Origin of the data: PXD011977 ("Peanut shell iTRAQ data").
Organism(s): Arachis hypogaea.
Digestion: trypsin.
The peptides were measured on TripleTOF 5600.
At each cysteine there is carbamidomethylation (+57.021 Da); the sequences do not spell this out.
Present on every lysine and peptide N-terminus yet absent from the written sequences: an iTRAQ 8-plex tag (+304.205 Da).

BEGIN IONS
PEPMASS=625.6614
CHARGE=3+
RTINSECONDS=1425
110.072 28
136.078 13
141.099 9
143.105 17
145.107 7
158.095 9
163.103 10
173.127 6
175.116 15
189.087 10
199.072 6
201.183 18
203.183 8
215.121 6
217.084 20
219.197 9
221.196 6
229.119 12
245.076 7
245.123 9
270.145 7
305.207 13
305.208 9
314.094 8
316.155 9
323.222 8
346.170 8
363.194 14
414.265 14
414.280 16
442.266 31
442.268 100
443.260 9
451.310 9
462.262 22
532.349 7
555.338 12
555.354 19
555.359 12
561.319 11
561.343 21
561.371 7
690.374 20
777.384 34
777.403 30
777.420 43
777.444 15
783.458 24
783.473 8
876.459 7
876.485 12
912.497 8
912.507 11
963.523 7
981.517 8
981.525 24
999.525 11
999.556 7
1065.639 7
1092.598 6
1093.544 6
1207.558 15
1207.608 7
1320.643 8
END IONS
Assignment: HILDESVSEVVTSR
Estimated confidence: firm
Modifications: only the fixed ones
Formula: C73[13C]7H135N22[15N]O28
Precursor mass error: -22.8 ppm
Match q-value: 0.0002
Order not shown by the fragments: T12-S13
Fragment annotation: 110.07 is immonium H, 158.10 is y1-NH3, 175.12 is y1, 189.09 is TS internal, 199.07 is ES-H2O internal, 217.08 is ES internal, 229.12 is LD internal, 245.08 is DE internal, 245.12 is y2-NH3, 305.21 is tag ion, 346.17 is y3-NH3, 363.19 is y3, 414.28 is a1, 442.27 is b1, 462.26 is y4, 555.35 is b2, 561.34 is y5, 690.37 is y6, 777.40 is y7, 783.47 is b4, 876.49 is y8, 912.51 is b5, 963.52 is y9, 981.53 is b6-H2O, 999.56 is b6, 1207.56 is y11, 1320.64 is y12